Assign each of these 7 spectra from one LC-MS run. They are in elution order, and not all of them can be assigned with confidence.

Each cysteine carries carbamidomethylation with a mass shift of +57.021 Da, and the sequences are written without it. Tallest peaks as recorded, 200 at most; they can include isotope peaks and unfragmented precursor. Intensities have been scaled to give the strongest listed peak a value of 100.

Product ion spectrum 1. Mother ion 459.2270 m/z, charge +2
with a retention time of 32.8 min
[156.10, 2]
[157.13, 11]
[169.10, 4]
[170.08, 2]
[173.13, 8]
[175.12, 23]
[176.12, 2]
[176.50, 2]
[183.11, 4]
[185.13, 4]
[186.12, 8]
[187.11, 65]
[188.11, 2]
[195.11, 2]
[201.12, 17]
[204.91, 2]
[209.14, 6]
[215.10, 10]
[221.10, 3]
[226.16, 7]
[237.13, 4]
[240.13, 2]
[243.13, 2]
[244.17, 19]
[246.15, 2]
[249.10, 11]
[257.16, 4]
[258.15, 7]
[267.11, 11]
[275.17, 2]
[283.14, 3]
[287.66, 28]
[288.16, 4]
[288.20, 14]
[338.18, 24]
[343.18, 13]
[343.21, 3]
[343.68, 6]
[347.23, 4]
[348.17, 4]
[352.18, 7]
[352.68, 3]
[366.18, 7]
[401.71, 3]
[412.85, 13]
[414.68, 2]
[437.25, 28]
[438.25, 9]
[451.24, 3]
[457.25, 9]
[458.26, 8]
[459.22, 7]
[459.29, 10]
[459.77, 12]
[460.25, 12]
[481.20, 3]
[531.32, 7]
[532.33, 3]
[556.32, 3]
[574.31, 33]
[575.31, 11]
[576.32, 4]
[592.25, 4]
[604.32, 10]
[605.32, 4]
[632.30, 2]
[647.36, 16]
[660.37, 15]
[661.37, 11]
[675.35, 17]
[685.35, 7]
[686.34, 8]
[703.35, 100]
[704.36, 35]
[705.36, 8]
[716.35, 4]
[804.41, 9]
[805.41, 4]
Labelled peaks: {"175.12": "y1 +R", "338.18": "y2 +Y", "437.25": "y3 +V", "574.31": "y4 +H", "287.66": "y4++", "703.35": "y5 +E", "352.18": "y5++", "401.71": "y6++ +V", "215.10": "b2 +DV", "481.20": "b4 +EH", "685.35": "y5-H2O", "343.18": "y5-H2O++", "187.11": "a2", "209.14": "int. HV-CO", "237.13": "int. HV", "249.10": "int. EH-H2O", "267.11": "int. EH", "348.17": "int. VEH-H2O", "366.18": "int. VEH", "176.12": "y1 isotope", "188.11": "a2 isotope", "288.16": "y4++ isotope", "343.68": "y5-H2O++ isotope", "352.68": "y5++ isotope", "438.25": "y3 isotope", "575.31": "y4 isotope", "576.32": "y4 2nd isotope", "704.36": "y5 isotope", "705.36": "y5 2nd isotope"}
Shortlist: {"DVEHVYR": "secure"}
Precursor mass error: -0.9 ppm
Source protein: Xaa-Pro aminopeptidase (pepP, Q9HTW6)
Organism: Pseudomonas aeruginosa

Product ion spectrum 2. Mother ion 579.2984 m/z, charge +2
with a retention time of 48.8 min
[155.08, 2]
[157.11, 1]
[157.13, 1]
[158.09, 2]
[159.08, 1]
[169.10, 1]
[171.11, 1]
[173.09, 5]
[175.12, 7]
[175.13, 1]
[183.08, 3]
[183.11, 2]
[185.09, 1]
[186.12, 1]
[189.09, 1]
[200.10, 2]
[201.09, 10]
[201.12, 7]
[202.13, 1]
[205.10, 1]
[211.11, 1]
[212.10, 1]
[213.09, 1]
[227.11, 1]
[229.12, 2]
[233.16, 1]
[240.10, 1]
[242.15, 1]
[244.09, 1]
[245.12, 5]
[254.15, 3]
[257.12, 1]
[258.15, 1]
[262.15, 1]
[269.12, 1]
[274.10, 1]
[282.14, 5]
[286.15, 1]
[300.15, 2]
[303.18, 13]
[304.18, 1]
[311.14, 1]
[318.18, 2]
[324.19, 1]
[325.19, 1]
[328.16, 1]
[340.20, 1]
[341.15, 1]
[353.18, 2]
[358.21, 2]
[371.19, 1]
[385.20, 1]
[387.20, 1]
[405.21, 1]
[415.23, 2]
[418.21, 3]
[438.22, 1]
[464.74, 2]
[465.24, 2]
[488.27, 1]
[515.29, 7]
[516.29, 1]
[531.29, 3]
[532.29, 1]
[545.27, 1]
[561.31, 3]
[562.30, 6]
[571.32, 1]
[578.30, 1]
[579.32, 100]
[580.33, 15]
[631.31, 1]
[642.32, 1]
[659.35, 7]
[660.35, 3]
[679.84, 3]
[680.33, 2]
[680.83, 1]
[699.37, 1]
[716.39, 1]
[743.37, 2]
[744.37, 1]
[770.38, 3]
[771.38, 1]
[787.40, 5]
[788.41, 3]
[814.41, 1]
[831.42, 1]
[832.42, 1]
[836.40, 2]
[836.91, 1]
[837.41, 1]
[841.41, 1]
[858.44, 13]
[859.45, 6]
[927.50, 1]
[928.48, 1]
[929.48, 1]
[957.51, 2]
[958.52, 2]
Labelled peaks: {"175.12": "y1 +R", "303.18": "y2 +Q", "418.21": "y3 +D", "531.29": "y4 +L", "659.35": "y5 +Q", "787.40": "y6 +Q", "858.44": "y7 +A", "957.51": "y8 +V", "201.09": "b2 +EA", "300.15": "b3 +V", "371.19": "b4 +A", "157.11": "y1-H2O", "158.09": "y1-NH3", "286.15": "y2-NH3", "642.32": "y5-NH3", "770.38": "y6-NH3", "385.20": "y6-H2O++", "841.41": "y7-NH3", "183.08": "b2-H2O", "282.14": "b3-H2O", "353.18": "b4-H2O", "173.09": "a2", "171.11": "int. AV", "200.10": "int. AQ", "201.12": "int. LD-CO", "229.12": "int. LD", "242.15": "int. QL", "244.09": "int. DQ", "257.12": "int. QQ", "328.16": "int. AQQ", "202.13": "int. LD-CO isotope", "304.18": "y2 isotope", "532.29": "y4 isotope", "660.35": "y5 isotope", "771.38": "y6-NH3 isotope", "788.41": "y6 isotope", "859.45": "y7 isotope", "958.52": "y8 isotope"}
Shortlist: {"EAVAQQLDQR": "secure"}
Precursor mass error: -1.2 ppm
Source protein: DUF4136 domain-containing protein (PA4793, Q9HV15)
Organism: Pseudomonas aeruginosa

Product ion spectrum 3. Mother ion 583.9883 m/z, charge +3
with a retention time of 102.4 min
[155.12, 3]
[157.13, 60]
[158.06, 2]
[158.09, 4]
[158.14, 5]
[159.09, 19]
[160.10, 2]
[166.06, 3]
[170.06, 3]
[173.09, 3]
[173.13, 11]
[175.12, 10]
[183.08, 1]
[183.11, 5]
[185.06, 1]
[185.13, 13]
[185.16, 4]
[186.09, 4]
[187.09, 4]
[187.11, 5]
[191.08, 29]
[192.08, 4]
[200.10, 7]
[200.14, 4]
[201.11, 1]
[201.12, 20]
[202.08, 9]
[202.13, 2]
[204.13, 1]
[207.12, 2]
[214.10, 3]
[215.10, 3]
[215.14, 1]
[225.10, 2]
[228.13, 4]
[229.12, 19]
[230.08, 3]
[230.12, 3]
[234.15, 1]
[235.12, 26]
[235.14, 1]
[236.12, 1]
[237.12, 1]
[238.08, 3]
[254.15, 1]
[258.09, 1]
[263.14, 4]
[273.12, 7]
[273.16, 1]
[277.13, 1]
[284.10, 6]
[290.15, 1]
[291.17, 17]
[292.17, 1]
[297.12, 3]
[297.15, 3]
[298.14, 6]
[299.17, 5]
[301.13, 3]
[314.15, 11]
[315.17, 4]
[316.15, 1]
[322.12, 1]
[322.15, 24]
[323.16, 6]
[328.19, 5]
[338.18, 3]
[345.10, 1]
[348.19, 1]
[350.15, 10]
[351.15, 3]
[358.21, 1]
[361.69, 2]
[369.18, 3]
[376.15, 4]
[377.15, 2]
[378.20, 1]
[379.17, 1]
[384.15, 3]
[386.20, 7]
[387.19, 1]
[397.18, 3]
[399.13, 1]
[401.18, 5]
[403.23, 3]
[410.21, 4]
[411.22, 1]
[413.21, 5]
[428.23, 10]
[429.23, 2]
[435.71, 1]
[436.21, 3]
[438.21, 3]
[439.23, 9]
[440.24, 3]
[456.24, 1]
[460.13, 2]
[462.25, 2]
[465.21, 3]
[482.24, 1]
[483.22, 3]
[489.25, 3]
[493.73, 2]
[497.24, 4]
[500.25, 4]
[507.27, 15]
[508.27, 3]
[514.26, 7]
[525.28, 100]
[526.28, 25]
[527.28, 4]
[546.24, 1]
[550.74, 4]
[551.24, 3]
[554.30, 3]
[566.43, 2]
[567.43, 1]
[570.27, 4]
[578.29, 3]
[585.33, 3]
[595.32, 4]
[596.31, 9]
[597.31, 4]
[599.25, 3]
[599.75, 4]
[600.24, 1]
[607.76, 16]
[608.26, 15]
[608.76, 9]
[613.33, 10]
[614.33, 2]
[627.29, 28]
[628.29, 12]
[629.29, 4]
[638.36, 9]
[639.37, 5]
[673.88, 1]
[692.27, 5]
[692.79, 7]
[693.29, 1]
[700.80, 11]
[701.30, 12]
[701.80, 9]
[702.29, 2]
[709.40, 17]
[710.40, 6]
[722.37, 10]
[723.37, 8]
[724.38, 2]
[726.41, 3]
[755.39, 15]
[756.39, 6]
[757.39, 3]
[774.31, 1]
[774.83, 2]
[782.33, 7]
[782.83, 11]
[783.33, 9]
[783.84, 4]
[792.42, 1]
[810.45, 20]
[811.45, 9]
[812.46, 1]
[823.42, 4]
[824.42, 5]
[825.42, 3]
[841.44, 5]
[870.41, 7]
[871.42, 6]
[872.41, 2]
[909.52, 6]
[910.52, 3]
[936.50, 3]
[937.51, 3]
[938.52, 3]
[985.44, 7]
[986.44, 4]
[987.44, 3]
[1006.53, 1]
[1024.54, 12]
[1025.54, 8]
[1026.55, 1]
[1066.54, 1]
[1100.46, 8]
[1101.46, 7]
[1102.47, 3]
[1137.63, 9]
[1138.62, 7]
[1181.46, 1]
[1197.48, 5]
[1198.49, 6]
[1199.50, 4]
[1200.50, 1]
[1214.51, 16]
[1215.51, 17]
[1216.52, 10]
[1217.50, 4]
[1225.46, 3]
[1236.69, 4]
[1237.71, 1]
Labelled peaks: {"204.13": "y2 +GK", "291.17": "y3 +S", "428.23": "y4 +H", "525.28": "y5 +P", "263.14": "y5++", "638.36": "y6 +I", "709.40": "y7 +A", "810.45": "y8 +T", "909.52": "y9 +V", "1024.54": "y10 +D", "1137.63": "y11 +I", "1236.69": "y12 +V", "201.12": "b2 +LS", "315.17": "b3 +N", "386.20": "b4 +A", "514.26": "b5 +Q", "613.33": "b6 +V", "726.41": "b7 +I", "841.44": "b8 +D", "187.11": "y2-NH3", "273.16": "y3-H2O", "410.21": "y4-H2O", "507.27": "y5-H2O", "1006.53": "y10-H2O", "673.88": "y13-H2O++", "183.11": "b2-H2O", "297.15": "b3-H2O", "298.14": "b3-NH3", "369.18": "b4-NH3", "497.24": "b5-NH3", "595.32": "b6-H2O", "596.31": "b6-NH3", "823.42": "b8-H2O", "824.42": "b8-NH3", "173.13": "a2", "358.21": "a4", "585.33": "a6", "273.12": "int. SNA", "299.17": "int. AQV", "314.15": "int. NAQ", "316.15": "int. DVT", "328.19": "int. VID", "387.19": "int. DVTA", "401.18": "int. SNAQ", "413.21": "int. NAQV", "456.24": "int. QVID", "202.13": "b2 isotope", "292.17": "y3 isotope", "411.22": "y4-H2O isotope", "429.23": "y4 isotope", "508.27": "y5-H2O isotope", "526.28": "y5 isotope", "527.28": "y5 2nd isotope", "597.31": "b6-NH3 isotope", "614.33": "b6 isotope", "639.37": "y6 isotope", "710.40": "y7 isotope", "811.45": "y8 isotope", "812.46": "y8 2nd isotope", "825.42": "b8-NH3 isotope", "910.52": "y9 isotope", "1025.54": "y10 isotope", "1026.55": "y10 2nd isotope", "1138.62": "y11 isotope"}
Shortlist: {"LSNAQVIDVTAIPHSGK": "secure"}
Precursor mass error: +0.6 ppm
Source protein: Transcription elongation factor GreA (greA, Q9HV46)
Organism: Pseudomonas aeruginosa
Probable second peptide in the scan: AIYWNDDDKGMTYR (3+, m/z 583.26): y1 175.12, b2 185.13, y2 338.18, b3 348.19, y3 439.23, y4 570.27, y5 627.29, y6 755.39, y7 870.41, y8 985.44, y9 1100.46, y10 1214.51

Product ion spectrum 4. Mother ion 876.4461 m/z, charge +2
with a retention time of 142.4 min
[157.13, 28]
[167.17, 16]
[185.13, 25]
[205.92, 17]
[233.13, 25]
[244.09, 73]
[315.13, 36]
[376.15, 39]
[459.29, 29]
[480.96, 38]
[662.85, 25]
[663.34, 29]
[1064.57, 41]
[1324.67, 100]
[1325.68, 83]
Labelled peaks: {"459.29": "y5", "1064.57": "y10", "1324.67": "y12 +PY", "662.85": "y12++", "185.13": "b2 +IA", "157.13": "a2", "376.15": "int. PYD"}
Shortlist: {"IAGDAPYDIDYVALGAK": "probable"}
Precursor mass error: -0.1 ppm
Source protein: Amino acid ABC transporter periplasmic binding protein (PA1260, Q9I484)
Organism: Pseudomonas aeruginosa

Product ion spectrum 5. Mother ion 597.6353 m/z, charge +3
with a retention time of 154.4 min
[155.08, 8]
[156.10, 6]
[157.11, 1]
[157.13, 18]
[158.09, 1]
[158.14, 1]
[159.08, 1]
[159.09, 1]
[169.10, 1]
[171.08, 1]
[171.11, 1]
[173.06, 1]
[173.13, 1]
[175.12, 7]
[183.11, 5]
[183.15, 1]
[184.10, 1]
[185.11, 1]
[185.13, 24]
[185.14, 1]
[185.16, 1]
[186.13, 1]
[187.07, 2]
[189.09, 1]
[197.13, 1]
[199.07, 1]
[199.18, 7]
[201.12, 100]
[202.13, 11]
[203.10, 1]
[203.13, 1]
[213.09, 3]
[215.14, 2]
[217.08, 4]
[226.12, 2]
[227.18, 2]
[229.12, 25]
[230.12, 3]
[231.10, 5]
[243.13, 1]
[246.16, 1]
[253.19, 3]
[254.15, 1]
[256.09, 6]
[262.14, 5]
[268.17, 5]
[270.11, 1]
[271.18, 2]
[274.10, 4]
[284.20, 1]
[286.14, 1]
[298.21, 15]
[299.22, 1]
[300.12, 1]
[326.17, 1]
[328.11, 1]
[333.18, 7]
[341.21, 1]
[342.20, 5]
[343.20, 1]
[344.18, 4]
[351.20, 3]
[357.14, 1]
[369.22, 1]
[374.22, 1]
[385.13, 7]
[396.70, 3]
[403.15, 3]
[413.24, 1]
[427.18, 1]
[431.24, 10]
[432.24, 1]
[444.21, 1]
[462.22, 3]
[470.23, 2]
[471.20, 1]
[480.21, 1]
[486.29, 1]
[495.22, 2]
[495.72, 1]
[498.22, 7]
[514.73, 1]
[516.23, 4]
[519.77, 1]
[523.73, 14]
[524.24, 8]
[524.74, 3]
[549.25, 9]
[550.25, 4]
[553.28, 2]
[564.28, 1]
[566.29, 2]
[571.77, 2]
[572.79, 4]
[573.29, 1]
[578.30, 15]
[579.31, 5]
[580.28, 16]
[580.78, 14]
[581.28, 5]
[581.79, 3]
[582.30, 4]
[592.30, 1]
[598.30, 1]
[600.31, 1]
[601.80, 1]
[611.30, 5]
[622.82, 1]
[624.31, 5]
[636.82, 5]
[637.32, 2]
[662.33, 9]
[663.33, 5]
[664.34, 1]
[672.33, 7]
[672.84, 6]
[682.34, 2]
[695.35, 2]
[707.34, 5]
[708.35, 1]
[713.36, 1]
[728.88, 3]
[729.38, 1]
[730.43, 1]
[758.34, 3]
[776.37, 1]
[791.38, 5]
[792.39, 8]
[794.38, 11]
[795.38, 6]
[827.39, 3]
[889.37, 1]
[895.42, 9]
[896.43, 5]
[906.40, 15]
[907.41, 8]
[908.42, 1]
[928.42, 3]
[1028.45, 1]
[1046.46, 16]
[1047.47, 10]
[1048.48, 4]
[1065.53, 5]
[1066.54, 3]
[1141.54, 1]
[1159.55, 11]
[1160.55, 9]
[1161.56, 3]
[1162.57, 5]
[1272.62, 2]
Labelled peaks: {"175.12": "y1 +R", "246.16": "y2 +A", "374.22": "y3 +Q", "431.24": "y4 +G", "578.30": "y5 +F", "707.34": "y6 +E", "794.38": "y7 +S", "895.42": "y8 +T", "1065.53": "y10 +GL", "1162.57": "y11 +P", "581.79": "y11++", "173.06": "b2 +GD", "274.10": "b3 +T", "403.15": "b4 +E", "516.23": "b5 +I", "157.11": "y1-H2O", "158.09": "y1-NH3", "776.37": "y7-H2O", "572.79": "y11-H2O++", "256.09": "b3-H2O", "385.13": "b4-H2O", "498.22": "b5-H2O", "611.30": "b6-H2O", "268.17": "int. LPG", "326.17": "int. TEI-H2O", "344.18": "int. TEI", "369.22": "int. PGLT", "432.24": "y4 isotope", "573.29": "y11-H2O++ isotope", "579.31": "y5 isotope", "582.30": "y11++ isotope", "708.35": "y6 isotope", "795.38": "y7 isotope", "896.43": "y8 isotope", "1066.54": "y10 isotope"}
Shortlist: {"GDTEILPGLTSEFGQAR": "secure"}
Precursor mass error: -0.3 ppm
Source protein: Phosphomethylpyrimidine synthase (thiC, Q9HUJ2)
Organism: Pseudomonas aeruginosa

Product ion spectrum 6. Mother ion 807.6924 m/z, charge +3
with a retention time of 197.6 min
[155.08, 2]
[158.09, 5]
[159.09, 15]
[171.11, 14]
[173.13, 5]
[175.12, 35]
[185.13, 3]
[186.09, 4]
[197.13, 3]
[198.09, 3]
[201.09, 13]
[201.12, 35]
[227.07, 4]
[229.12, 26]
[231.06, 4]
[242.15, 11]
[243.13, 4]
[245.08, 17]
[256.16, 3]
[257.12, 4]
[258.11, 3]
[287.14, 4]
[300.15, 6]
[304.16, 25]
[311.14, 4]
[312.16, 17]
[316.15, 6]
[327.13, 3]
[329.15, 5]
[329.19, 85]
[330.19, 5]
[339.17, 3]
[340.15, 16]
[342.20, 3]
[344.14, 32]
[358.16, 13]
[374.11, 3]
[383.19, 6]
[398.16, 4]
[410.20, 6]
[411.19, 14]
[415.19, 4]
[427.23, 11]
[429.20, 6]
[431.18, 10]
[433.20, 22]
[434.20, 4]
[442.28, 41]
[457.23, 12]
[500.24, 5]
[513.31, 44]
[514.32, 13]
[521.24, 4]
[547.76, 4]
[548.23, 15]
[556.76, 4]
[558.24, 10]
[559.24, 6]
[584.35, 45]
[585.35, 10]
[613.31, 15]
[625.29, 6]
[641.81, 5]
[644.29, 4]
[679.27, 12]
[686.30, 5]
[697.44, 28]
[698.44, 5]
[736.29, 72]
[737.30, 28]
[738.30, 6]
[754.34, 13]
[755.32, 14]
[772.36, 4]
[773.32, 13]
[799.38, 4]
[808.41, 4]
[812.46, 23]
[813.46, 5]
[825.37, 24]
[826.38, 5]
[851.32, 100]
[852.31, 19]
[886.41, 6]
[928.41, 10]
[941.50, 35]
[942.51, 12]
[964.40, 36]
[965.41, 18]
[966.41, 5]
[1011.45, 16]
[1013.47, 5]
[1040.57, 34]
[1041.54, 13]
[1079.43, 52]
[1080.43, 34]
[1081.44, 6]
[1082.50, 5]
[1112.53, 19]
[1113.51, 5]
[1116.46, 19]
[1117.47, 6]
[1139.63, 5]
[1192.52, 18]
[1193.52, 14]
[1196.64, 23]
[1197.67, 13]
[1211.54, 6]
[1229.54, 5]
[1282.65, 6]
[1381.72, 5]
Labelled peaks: {"175.12": "y1 +R", "304.16": "y2 +E", "433.20": "y3 +E", "548.23": "y4 +D", "679.27": "y5 +M", "736.29": "y6 +G", "851.32": "y7 +D", "964.40": "y8 +I", "1079.43": "y9 +D", "1192.52": "y10 +L", "245.08": "b2 +ED", "358.16": "b3 +L", "429.20": "b4 +A", "558.24": "b5 +E", "686.30": "b6 +Q", "773.32": "b7 +S", "886.41": "b8 +I", "1116.46": "b10 +DD", "1229.54": "b11 +L", "158.09": "y1-NH3", "287.14": "y2-NH3", "415.19": "y3-H2O", "644.29": "y11-H2O++", "227.07": "b2-H2O", "340.15": "b3-H2O", "411.19": "b4-H2O", "755.32": "b7-H2O", "1211.54": "b11-H2O", "300.15": "int. DLA", "316.15": "int. SID", "342.20": "int. DLL", "344.14": "int. IDD", "374.11": "int. DEE", "431.18": "int. SIDD", "457.23": "int. IDDL", "434.20": "y3 isotope", "737.30": "y6 isotope", "738.30": "y6 2nd isotope", "852.31": "y7 isotope", "965.41": "y8 isotope", "966.41": "y8 2nd isotope", "1080.43": "y9 isotope", "1081.44": "y9 2nd isotope", "1117.47": "b10 isotope", "1193.52": "y10 isotope"}
Shortlist: {"EDLAEQSIDDLLDIDGMDEER": "secure"}
Precursor mass error: +0.7 ppm
Source protein: Transcription termination/antitermination protein NusA (nusA, Q9HV54)
Organism: Pseudomonas aeruginosa

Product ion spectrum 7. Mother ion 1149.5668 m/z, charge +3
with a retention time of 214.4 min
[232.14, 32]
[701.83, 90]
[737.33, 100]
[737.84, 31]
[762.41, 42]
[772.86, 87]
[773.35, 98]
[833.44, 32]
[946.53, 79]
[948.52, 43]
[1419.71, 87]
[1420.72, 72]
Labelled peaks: {"232.14": "y2 +GR", "762.41": "y7", "833.44": "y8 +A", "946.53": "y9 +I", "1419.71": "y14", "1420.72": "y14 isotope"}
Shortlist: {"IAPDM(ox)TDEETALVAAALVEAGMDAVIATNTTLGR": "uncertain"}

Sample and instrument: Source organism: Pseudomonas aeruginosa PAO1. Experimental condition: material: cells; medium: M9 minimal medium; time: 16 h (mid-log phase). The peptides come from proteins digested with trypsin. The mass spectrometer used for acquisition was Q Exactive.